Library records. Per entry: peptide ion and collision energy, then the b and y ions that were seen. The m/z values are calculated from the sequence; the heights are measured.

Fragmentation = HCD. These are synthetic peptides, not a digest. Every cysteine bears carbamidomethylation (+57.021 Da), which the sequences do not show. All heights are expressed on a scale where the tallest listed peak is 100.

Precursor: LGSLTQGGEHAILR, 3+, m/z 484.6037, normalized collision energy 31
171.113 41 b2+
175.119 82 y1+
201.147 1 y3++
258.145 35 b3+
288.203 17 y2+
305.195 9 y5++
371.229 4 b4+
398.227 5 y7++
401.287 11 y3+
426.738 42 y8++
472.277 1 b5+
472.324 18 y4+
490.767 10 y9++
526.262 3 b11++
541.291 100 y10++
597.833 10 y11++
609.383 20 y5+
641.349 15 y12++
669.860 40 y13++
795.447 15 y7+
852.469 79 y8+
980.527 24 y9+
1081.575 17 y10+
1194.659 1 y11+

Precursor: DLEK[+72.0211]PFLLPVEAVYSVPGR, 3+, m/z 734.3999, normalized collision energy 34
175.119 7 y1+
229.118 14 b2+
232.140 1 y2+
329.193 43 y3+
339.682 1 y6++
358.161 9 b3+
428.262 20 y4+
458.245 1 b7++
514.787 2 b8++
515.294 52 y5+
558.277 18 b4+
563.313 3 b9++
587.317 6 y11++
612.847 1 b10++
643.859 1 y12++
655.330 2 b5+
678.357 100 y6+
700.401 1 y13++
777.425 31 y7+
802.398 7 b6+
848.462 28 y8+
915.482 15 b7+
977.505 32 y9+
1028.566 29 b8+
1076.573 10 y10+
1125.619 1 b9+
1173.626 51 y11+
1224.688 1 b10+
1286.710 4 y12+
1353.730 1 b11+
1399.794 2 y13+
1424.767 1 b12+
1546.863 1 y14+

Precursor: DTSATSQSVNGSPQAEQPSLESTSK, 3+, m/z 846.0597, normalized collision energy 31
147.113 7 y1+
217.082 12 b2+
234.145 5 y2+
304.114 5 b3+
335.193 5 y3+
375.151 10 b4+
422.225 24 y4+
424.722 11 y8++
476.199 10 b5+
551.267 17 y5+
563.231 6 b6+
652.820 1 y12++
664.351 13 y6+
691.289 5 b7+
701.346 42 y13++
751.383 11 y7+
773.373 4 y15++
778.321 6 b8+
848.436 100 y8+
877.390 6 b9+
923.445 2 y18++
976.495 18 y9+
991.433 3 b10+
1105.537 18 y10+
1135.486 3 b12+
1176.574 11 y11+
1232.539 1 b13+
1401.686 10 y13+
1659.782 1 y16+

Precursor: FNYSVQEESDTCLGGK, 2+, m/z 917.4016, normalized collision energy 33
147.113 10 y1+
204.134 10 y2+
261.156 35 y3+
262.119 100 b2+
374.240 16 y4+
425.182 16 b3+
512.214 5 b4+
534.270 22 y5+
635.318 34 y6+
750.345 17 y7+
837.377 35 y8+
966.420 37 y9+
1095.462 40 y10+
1223.521 46 y11+
1322.589 23 y12+
1409.621 26 y13+
1572.685 9 y14+

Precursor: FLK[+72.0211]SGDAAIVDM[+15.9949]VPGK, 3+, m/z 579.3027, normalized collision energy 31
147.113 22 y1+
204.134 8 y2+
261.160 8 b2+
301.187 100 y3+
331.663 2 y6++
360.682 2 b6++
381.197 9 y7++
400.255 11 y4+
431.719 1 b8++
437.739 1 y8++
461.276 12 b3+
473.257 5 y9++
488.261 7 b9++
537.795 1 b10++
547.291 9 y5+
548.308 9 b4+
638.316 4 y13++
662.318 42 y6+
720.356 13 b6+
738.374 4 y14++
761.386 64 y7+
791.393 15 b7+
862.430 29 b8+
874.470 8 y8+
945.507 21 y9+
975.515 3 b9+

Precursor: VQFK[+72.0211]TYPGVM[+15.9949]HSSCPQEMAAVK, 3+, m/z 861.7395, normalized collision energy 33
147.113 18 y1+
228.134 100 b2+
246.181 20 y2+
317.218 18 y3+
375.203 23 b3+
388.255 14 y4+
519.296 17 y5+
575.319 3 b4+
648.339 6 y6+
676.366 4 b5+
776.397 2 y7+
1134.000 9 b19++